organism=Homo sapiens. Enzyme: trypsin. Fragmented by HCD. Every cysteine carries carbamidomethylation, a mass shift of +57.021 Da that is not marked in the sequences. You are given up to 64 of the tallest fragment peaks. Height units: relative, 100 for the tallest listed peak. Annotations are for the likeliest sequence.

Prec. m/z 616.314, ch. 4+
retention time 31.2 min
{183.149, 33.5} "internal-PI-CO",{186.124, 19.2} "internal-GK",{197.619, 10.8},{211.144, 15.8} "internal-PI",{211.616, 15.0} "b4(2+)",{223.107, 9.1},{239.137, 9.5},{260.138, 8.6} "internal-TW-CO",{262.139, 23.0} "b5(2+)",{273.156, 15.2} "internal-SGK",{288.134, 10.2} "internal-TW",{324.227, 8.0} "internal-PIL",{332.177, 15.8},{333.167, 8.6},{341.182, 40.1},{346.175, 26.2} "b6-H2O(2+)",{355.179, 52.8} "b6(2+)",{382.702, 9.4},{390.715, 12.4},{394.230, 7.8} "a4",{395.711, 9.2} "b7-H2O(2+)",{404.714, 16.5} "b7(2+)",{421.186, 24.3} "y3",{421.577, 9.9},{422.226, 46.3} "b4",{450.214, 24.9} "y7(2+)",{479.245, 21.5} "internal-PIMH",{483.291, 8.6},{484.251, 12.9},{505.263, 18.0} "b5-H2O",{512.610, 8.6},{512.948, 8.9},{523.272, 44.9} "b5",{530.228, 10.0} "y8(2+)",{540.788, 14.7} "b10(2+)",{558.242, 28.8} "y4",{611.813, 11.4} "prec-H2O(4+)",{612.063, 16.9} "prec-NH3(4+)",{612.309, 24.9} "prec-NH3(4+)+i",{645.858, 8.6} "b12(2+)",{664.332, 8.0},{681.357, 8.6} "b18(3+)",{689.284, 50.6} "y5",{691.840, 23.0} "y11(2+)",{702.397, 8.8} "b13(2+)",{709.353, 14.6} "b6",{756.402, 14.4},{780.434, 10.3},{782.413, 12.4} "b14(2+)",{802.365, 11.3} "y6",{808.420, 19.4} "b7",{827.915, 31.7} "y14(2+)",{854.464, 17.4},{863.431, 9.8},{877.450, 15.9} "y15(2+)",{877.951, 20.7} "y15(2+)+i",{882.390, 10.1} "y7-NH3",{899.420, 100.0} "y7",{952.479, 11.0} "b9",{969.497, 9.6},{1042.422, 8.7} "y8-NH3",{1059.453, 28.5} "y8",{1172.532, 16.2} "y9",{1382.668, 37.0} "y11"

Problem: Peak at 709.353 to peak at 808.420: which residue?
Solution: Observed 99.067, residue mass 99.068, matched to valine (V).

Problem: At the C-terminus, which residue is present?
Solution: Lysine, K.

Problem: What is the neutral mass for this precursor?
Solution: Computed: 2461.227 Da. Method: (m/z − 1.00728) × 4.

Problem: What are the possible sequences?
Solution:
#1 R[+14.0157]GGHTWVSGKPILCPIMHCNK 99%